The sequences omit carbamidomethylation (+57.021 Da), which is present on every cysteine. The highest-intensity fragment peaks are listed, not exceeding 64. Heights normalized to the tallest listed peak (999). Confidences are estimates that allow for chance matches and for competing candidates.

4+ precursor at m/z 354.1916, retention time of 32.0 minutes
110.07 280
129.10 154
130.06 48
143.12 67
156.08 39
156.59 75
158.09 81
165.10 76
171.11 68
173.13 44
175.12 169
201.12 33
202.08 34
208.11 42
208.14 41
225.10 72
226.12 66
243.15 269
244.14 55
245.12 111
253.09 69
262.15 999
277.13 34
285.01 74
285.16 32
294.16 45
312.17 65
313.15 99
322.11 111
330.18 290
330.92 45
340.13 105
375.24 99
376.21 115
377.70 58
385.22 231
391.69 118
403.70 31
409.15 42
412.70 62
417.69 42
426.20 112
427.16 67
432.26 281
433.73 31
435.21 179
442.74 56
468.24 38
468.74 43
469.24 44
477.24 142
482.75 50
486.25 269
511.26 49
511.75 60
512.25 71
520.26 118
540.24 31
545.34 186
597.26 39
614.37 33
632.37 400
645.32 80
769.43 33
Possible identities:
* KNSLSDHSLGISR: 0.99
Modifications: none
Formula: C58H100N20O21
Calculated mass: 1412.7372 Da
Precursor mass error: +0.1 ppm
Cleavages seen: 11 of 12
Protein match: DNA-binding protein inhibitor ID-2 (ID2, Q02363)
Residues: 12-24
Fragment assignments:
262.15: y2
632.37: y6
330.18: b3
432.26: y4
110.07: imm. H
243.15: b2
486.25: y9++
385.22: y7++
545.34: y5
435.21: b8++
175.12: y1
477.24: y9-H2O++
520.26: b10++
391.69: b7++
376.21: y7-H2O++
426.20: b8-H2O++
245.12: y2-NH3
322.11: SDH-H2O internal
340.13: SDH internal
313.15: b3-NH3
375.24: y3
158.09: y1-NH3
645.32: b6
156.59: b3-H2O++
225.10: HS internal
253.09: DH internal
171.11: LG internal
427.16: SDHS internal
143.12: LG-CO internal
226.12: b2-NH3
312.17: b3-H2O
442.74: y8++
244.14: y2-H2O
482.75: b9-H2O++
511.26: b10-H2O++
173.13: SL-CO internal
202.08: NS internal
201.12: SL internal
769.43: y7
614.37: y6-H2O
433.73: y8-H2O++

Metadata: Sampled organism(s): Homo sapiens. Protein digestion was performed with trypsin. Peptide fragmentation: HCD.